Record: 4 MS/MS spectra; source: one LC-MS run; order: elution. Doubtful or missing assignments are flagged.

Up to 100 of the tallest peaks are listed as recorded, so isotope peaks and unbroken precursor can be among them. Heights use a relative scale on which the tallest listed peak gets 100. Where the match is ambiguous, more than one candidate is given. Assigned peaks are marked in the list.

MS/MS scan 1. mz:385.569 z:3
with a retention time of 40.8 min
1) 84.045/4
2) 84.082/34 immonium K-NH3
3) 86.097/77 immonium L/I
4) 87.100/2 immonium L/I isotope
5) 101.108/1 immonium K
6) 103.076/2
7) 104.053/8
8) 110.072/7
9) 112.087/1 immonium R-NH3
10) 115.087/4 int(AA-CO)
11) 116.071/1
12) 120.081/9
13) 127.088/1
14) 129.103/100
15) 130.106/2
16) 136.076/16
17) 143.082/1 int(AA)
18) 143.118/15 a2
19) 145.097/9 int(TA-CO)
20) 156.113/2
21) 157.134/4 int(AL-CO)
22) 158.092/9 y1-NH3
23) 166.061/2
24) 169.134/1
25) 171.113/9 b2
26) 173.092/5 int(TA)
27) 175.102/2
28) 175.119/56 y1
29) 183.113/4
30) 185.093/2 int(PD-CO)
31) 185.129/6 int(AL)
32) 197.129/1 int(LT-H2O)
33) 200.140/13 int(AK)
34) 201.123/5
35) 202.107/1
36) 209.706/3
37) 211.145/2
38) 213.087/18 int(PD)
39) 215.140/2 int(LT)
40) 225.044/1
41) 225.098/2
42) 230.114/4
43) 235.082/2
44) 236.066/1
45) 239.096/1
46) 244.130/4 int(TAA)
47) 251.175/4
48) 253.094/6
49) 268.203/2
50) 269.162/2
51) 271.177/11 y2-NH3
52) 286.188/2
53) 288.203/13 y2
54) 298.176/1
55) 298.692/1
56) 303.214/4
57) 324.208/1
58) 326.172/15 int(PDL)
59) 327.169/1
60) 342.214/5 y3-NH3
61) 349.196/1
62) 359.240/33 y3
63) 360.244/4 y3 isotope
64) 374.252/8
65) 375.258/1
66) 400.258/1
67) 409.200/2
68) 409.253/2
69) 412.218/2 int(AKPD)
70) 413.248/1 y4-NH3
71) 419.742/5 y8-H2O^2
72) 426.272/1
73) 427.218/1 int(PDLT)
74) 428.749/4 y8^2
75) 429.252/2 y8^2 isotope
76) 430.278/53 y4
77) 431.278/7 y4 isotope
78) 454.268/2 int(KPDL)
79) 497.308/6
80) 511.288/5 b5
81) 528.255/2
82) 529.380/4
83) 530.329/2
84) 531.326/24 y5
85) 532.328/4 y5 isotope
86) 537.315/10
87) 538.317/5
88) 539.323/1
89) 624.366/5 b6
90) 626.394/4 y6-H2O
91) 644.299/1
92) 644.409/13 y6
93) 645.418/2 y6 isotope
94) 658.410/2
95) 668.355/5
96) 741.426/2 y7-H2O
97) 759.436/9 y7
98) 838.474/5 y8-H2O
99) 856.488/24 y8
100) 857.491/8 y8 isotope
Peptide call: VAKPDLTAALR, firm
Elemental formula: C51H91N15O15 | Calculated monoisotopic mass: 1153.6819 Da | Cleavages seen: 9 of 10

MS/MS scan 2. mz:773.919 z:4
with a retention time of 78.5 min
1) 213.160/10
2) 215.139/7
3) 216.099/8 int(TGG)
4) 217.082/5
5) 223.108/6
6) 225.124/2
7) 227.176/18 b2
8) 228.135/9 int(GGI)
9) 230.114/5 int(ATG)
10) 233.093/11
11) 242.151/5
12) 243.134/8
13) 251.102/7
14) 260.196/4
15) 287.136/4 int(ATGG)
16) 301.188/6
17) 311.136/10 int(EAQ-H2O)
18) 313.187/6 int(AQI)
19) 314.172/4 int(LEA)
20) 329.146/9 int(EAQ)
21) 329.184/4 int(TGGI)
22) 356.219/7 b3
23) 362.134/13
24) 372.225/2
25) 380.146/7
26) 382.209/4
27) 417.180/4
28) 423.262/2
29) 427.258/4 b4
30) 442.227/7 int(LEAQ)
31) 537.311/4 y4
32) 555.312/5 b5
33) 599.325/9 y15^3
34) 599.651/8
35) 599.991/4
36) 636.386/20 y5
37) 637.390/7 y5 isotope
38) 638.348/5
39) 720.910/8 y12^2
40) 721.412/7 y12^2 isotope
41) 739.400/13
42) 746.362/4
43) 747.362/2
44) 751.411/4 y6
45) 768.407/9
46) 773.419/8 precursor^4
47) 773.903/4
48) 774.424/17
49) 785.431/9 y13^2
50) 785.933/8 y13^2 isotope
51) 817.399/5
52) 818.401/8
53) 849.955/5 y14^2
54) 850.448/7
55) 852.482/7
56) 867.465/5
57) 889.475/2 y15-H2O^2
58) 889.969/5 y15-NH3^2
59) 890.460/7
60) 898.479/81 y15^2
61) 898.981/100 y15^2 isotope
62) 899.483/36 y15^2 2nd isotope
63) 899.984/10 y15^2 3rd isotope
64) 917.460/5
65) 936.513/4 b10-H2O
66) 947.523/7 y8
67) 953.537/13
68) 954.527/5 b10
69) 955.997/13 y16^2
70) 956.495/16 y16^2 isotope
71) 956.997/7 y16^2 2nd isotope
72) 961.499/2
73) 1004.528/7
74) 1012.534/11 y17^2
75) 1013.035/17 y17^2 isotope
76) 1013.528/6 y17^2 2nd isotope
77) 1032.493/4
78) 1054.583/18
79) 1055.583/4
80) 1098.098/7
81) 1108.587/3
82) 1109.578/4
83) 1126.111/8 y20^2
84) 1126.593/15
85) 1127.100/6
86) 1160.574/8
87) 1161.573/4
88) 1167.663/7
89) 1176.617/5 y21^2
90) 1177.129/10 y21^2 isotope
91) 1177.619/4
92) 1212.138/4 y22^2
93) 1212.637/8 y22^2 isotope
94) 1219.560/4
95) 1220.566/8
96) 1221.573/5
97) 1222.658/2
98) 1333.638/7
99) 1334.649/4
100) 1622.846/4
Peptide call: LLEAQIATGGIIDPEESHRLPVDVAYKR with an M+2 precursor, firm
Elemental formula: C137H224N38O43 | Calculated monoisotopic mass: 3089.6509 Da | Cleavages seen: 18 of 27

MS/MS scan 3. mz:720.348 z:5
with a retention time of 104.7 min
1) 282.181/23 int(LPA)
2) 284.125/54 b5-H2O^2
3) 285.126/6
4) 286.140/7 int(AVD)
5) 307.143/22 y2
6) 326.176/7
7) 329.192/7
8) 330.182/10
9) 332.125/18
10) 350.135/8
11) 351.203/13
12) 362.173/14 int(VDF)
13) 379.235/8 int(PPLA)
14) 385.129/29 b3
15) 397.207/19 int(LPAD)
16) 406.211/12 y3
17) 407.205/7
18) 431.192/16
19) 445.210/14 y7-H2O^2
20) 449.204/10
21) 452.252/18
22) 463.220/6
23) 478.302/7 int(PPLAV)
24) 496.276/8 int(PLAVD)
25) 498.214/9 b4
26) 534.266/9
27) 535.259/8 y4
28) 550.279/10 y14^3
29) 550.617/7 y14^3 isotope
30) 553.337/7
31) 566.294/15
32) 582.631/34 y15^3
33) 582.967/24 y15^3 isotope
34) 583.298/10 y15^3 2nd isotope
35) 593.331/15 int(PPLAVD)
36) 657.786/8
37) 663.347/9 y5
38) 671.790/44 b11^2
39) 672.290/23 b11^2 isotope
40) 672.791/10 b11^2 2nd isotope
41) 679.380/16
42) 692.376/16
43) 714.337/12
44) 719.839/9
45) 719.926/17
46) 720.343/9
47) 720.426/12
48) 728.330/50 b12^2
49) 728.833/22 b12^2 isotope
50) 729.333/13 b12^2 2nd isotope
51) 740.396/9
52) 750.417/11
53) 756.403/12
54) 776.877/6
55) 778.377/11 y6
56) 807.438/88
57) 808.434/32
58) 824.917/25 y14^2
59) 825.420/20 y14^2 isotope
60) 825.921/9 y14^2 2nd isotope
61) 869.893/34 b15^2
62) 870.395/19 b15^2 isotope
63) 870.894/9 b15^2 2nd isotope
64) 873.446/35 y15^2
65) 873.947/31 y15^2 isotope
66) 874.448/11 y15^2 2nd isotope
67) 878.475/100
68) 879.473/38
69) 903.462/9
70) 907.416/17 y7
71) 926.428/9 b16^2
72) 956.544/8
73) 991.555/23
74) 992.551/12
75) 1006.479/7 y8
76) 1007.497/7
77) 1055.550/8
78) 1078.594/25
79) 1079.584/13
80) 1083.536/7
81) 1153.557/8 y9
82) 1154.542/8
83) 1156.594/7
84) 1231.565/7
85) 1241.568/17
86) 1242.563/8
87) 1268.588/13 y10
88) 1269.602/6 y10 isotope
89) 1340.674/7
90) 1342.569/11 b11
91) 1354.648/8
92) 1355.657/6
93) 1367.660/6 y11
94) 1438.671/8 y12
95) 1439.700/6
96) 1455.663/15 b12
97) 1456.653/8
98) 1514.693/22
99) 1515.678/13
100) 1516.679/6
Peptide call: SHC[+57.0215]ISEVERDELPADLPPLAVDFVEDKEVC[+57.0215]K with an M+1 precursor, firm
Elemental formula: C155H246N40O54S2 | Calculated monoisotopic mass: 3595.7175 Da | Cleavages seen: 18 of 30

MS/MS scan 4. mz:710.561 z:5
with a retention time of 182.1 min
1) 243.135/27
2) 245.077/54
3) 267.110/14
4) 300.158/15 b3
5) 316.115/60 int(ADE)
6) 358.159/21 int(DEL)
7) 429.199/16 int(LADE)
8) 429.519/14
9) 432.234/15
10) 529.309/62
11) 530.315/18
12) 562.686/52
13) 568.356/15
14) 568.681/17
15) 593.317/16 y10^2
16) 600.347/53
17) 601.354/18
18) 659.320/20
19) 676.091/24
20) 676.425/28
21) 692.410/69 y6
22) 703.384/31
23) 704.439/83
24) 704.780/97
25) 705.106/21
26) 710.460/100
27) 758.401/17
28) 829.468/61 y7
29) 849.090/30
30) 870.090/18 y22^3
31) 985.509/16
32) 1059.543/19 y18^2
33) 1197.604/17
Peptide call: DLADELALVDVM[+15.9949]EDKLKGEMMDLQHGSLFLR with an M+1 precursor, speculative; DLADELALVDVMEDKLKGEMM[+15.9949]DLQHGSLFLR with an M+1 precursor, speculative; DLADELALVDVMEDKLKGEM[+15.9949]MDLQHGSLFLR with an M+1 precursor, speculative
Localization is not certain.

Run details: The biological source of the sample is Felis catus. Recorded for this sample: material: brain tissue; health: healthy. For digestion, trypsin was used. Measured on Q Exactive HF (HCD).